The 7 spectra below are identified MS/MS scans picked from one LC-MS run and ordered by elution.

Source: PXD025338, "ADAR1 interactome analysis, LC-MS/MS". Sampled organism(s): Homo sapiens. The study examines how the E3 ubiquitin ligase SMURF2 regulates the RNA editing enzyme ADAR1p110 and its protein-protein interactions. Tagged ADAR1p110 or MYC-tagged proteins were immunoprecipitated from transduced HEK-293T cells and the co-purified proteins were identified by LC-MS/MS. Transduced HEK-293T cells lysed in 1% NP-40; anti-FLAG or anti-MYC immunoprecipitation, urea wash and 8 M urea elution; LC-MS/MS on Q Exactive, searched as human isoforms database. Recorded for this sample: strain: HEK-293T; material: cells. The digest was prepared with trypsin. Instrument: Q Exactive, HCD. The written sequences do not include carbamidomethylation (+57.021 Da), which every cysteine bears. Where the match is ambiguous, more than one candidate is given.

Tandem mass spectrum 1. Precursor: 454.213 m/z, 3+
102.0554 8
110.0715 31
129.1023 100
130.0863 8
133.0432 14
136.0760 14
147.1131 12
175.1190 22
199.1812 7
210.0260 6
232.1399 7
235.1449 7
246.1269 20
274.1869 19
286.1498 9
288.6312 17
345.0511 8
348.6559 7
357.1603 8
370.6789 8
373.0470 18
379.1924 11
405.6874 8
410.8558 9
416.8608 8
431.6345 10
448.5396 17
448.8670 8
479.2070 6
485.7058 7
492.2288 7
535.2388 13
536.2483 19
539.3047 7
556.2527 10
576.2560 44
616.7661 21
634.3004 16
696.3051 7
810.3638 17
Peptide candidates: {"KYVCPHPSCGR": 0.99}
Ions assigned:
102.0554 8 unassigned
110.0715 31 imm H
129.1023 100 unassigned
130.0863 8 unassigned
133.0432 14 imm C(cam)
136.0760 14 imm Y
147.1131 12 unassigned
175.1190 22 y1
199.1812 7 unassigned
210.0260 6 unassigned
232.1399 7 y2
235.1449 7 unassigned
246.1269 20 unassigned
274.1869 19 unassigned
286.1498 9 unassigned
288.6312 17 y5 2+
345.0511 8 unassigned
348.6559 7 unassigned
357.1603 8 y6 2+
370.6789 8 unassigned
373.0470 18 unassigned
379.1924 11 unassigned
405.6874 8 y7 2+
410.8558 9 unassigned
416.8608 8 unassigned
431.6345 10 unassigned
448.5396 17 precursor-NH3 3+
448.8670 8 unassigned
479.2070 6 y4
485.7058 7 y8 2+
492.2288 7 unassigned
535.2388 13 y9 2+
536.2483 19 unassigned
539.3047 7 unassigned
556.2527 10 b9-H2O 2+
576.2560 44 y5
616.7661 21 y10 2+
634.3004 16 unassigned
696.3051 7 unassigned
810.3638 17 y7

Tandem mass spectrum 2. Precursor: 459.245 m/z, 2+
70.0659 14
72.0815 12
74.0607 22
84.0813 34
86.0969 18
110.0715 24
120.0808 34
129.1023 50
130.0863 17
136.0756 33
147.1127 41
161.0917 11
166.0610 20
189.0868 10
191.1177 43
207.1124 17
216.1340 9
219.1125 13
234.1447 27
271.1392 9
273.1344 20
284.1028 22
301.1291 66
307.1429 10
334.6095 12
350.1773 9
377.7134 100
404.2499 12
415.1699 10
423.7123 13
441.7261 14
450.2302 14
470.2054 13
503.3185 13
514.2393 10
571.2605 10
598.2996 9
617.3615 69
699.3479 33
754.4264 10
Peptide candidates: {"YHNVGLSK": 0.99}
Ions assigned:
70.0659 14 unassigned
72.0815 12 imm V
74.0607 22 unassigned
84.0813 34 imm K-NH3
86.0969 18 imm L/I
110.0715 24 imm H
120.0808 34 unassigned
129.1023 50 y1-H2O
130.0863 17 y1-NH3
136.0756 33 imm Y
147.1127 41 y1
161.0917 11 unassigned
166.0610 20 unassigned
189.0868 10 unassigned
191.1177 43 unassigned
207.1124 17 unassigned
216.1340 9 y2-H2O
219.1125 13 unassigned
234.1447 27 y2
271.1392 9 int(NVG)
273.1344 20 a2
284.1028 22 unassigned
301.1291 66 b2
307.1429 10 unassigned
334.6095 12 unassigned
350.1773 9 unassigned
377.7134 100 y7 2+
404.2499 12 y4
415.1699 10 b3
423.7123 13 unassigned
441.7261 14 unassigned
450.2302 14 unassigned
470.2054 13 unassigned
503.3185 13 y5
514.2393 10 b4
571.2605 10 b5
598.2996 9 unassigned
617.3615 69 y6
699.3479 33 unassigned
754.4264 10 y7

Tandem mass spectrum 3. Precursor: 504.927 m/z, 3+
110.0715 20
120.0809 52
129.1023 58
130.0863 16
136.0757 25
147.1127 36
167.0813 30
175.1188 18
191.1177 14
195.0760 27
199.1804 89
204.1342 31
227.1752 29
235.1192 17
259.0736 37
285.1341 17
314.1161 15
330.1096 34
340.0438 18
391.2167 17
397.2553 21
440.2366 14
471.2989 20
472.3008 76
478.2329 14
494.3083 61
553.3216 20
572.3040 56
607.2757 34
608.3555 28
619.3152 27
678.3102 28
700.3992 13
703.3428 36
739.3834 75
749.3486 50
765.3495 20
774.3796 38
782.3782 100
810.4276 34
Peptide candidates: {"KNVTEMAMNPHIK": 0.99}
Ions assigned:
110.0715 20 imm H
120.0809 52 unassigned
129.1023 58 y1-H2O
130.0863 16 y1-NH3
136.0757 25 unassigned
147.1127 36 y1
167.0813 30 unassigned
175.1188 18 unassigned
191.1177 14 unassigned
195.0760 27 unassigned
199.1804 89 unassigned
204.1342 31 unassigned
227.1752 29 unassigned
235.1192 17 unassigned
259.0736 37 unassigned
285.1341 17 unassigned
314.1161 15 unassigned
330.1096 34 unassigned
340.0438 18 unassigned
391.2167 17 unassigned
397.2553 21 y3
440.2366 14 unassigned
471.2989 20 unassigned
472.3008 76 unassigned
478.2329 14 unassigned
494.3083 61 y4
553.3216 20 unassigned
572.3040 56 b5
607.2757 34 unassigned
608.3555 28 y5
619.3152 27 unassigned
678.3102 28 unassigned
700.3992 13 unassigned
703.3428 36 b6
739.3834 75 unassigned
749.3486 50 unassigned
765.3495 20 unassigned
774.3796 38 b7
782.3782 100 unassigned
810.4276 34 y7

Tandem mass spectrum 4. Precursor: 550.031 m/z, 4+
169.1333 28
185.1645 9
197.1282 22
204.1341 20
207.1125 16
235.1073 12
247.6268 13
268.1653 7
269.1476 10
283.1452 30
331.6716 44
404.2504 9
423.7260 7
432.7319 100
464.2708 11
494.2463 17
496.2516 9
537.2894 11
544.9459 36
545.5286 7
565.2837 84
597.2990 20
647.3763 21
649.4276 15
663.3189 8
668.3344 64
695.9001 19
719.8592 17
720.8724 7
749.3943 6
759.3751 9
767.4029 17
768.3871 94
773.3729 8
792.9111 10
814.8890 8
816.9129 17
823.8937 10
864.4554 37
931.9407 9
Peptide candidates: {"HRAEAPPLEREDSGTFSLGK": 0.90}
Ions assigned:
169.1333 28 unassigned
185.1645 9 unassigned
197.1282 22 unassigned
204.1341 20 y2
207.1125 16 int(FS-CO)
235.1073 12 int(FS)
247.6268 13 b4 2+
268.1653 7 unassigned
269.1476 10 unassigned
283.1452 30 b5 2+
331.6716 44 b6 2+
404.2504 9 y4
423.7260 7 unassigned
432.7319 100 unassigned
464.2708 11 unassigned
494.2463 17 b4
496.2516 9 unassigned
537.2894 11 a5
544.9459 36 y15 3+
545.5286 7 precursor-H2O 4+
565.2837 84 b5
597.2990 20 unassigned
647.3763 21 unassigned
649.4276 15 unassigned
663.3189 8 y12 2+
668.3344 64 unassigned
695.9001 19 unassigned
719.8592 17 y13 2+
720.8724 7 unassigned
749.3943 6 unassigned
759.3751 9 unassigned
767.4029 17 unassigned
768.3871 94 y14 2+
773.3729 8 b14 2+
792.9111 10 unassigned
814.8890 8 b15-H2O 2+
816.9129 17 y15 2+
823.8937 10 b15 2+
864.4554 37 unassigned
931.9407 9 b17-H2O 2+

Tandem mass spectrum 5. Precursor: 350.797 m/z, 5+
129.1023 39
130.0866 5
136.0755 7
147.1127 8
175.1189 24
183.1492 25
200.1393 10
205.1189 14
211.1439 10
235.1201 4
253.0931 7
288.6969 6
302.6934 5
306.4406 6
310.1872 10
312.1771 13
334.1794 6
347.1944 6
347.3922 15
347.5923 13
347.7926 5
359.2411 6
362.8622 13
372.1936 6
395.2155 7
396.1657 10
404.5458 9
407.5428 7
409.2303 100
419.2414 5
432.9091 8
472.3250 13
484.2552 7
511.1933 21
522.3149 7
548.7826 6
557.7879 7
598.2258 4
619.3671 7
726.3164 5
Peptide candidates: {"QFHDSKIKFPLPHR": 0.90}
Ions assigned:
129.1023 39 unassigned
130.0866 5 unassigned
136.0755 7 unassigned
147.1127 8 unassigned
175.1189 24 y1
183.1492 25 int(PL-CO)
200.1393 10 unassigned
205.1189 14 y3 2+
211.1439 10 int(PL)
235.1201 4 int(PH)
253.0931 7 int(HD)
288.6969 6 unassigned
302.6934 5 unassigned
306.4406 6 unassigned
310.1872 10 y5 2+
312.1771 13 y2
334.1794 6 unassigned
347.1944 6 precursor-H2O 5+
347.3922 15 precursor-NH3 5+
347.5923 13 precursor-NH3 5+ isotope
347.7926 5 precursor-NH3 5+ 2nd isotope
359.2411 6 unassigned
362.8622 13 unassigned
372.1936 6 unassigned
395.2155 7 unassigned
396.1657 10 b3-NH3
404.5458 9 unassigned
407.5428 7 unassigned
409.2303 100 y3
419.2414 5 unassigned
432.9091 8 unassigned
472.3250 13 unassigned
484.2552 7 b8-NH3 2+
511.1933 21 b4-NH3
522.3149 7 y4
548.7826 6 unassigned
557.7879 7 b9-NH3 2+
598.2258 4 b5-NH3
619.3671 7 y5
726.3164 5 b6-NH3

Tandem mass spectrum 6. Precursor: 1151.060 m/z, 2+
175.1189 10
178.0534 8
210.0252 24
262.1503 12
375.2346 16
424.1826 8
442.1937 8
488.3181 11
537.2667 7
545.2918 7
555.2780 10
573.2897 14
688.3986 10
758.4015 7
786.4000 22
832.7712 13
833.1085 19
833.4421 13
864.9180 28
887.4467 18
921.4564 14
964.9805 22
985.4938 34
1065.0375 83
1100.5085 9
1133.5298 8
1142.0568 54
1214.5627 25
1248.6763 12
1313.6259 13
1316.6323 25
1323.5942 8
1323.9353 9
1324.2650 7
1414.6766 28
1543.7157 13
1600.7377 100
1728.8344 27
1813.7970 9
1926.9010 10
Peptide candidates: {"GDSLSLKGETVNDCHAEIISR": 0.99}
Ions assigned:
175.1189 10 y1
178.0534 8 unassigned
210.0252 24 unassigned
262.1503 12 y2
375.2346 16 y3
424.1826 8 unassigned
442.1937 8 b5-H2O
488.3181 11 y4
537.2667 7 unassigned
545.2918 7 a6
555.2780 10 b6-H2O
573.2897 14 b6
688.3986 10 y6
758.4015 7 b8
786.4000 22 unassigned
832.7712 13 unassigned
833.1085 19 unassigned
833.4421 13 unassigned
864.9180 28 y15 2+
887.4467 18 b9
921.4564 14 y16 2+
964.9805 22 y17 2+
985.4938 34 y8
1065.0375 83 y19 2+
1100.5085 9 y9
1133.5298 8 unassigned
1142.0568 54 precursor-H2O 2+
1214.5627 25 y10
1248.6763 12 unassigned
1313.6259 13 y11
1316.6323 25 b13
1323.5942 8 unassigned
1323.9353 9 unassigned
1324.2650 7 unassigned
1414.6766 28 y12
1543.7157 13 y13
1600.7377 100 y14
1728.8344 27 y15
1813.7970 9 b17
1926.9010 10 b18

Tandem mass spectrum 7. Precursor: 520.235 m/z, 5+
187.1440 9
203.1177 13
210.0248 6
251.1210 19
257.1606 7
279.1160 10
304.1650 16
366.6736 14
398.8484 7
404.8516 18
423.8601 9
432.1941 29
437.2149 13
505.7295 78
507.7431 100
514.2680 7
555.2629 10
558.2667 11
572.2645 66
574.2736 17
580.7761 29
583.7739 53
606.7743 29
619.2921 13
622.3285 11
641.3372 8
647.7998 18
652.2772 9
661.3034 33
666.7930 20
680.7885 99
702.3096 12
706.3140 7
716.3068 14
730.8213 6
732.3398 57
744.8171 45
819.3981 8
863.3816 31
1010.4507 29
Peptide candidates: {"LRRECPSDECGAGVFMASHFDR": 0.99}
Ions assigned:
187.1440 9 unassigned
203.1177 13 unassigned
210.0248 6 unassigned
251.1210 19 int(FM-CO)
257.1606 7 unassigned
279.1160 10 int(FM)
304.1650 16 int(GVF)
366.6736 14 y6 2+
398.8484 7 unassigned
404.8516 18 unassigned
423.8601 9 unassigned
432.1941 29 y7 2+
437.2149 13 y3
505.7295 78 y8 2+
507.7431 100 b8 2+
514.2680 7 unassigned
555.2629 10 y9 2+
558.2667 11 unassigned
572.2645 66 b9 2+
574.2736 17 y4
580.7761 29 unassigned
583.7739 53 y10 2+
606.7743 29 unassigned
619.2921 13 y11 2+
622.3285 11 unassigned
641.3372 8 unassigned
647.7998 18 y12 2+
652.2772 9 b10 2+
661.3034 33 y5
666.7930 20 unassigned
680.7885 99 b11 2+
702.3096 12 unassigned
706.3140 7 unassigned
716.3068 14 b12 2+
730.8213 6 unassigned
732.3398 57 y6
744.8171 45 b13 2+
819.3981 8 unassigned
863.3816 31 y7
1010.4507 29 y8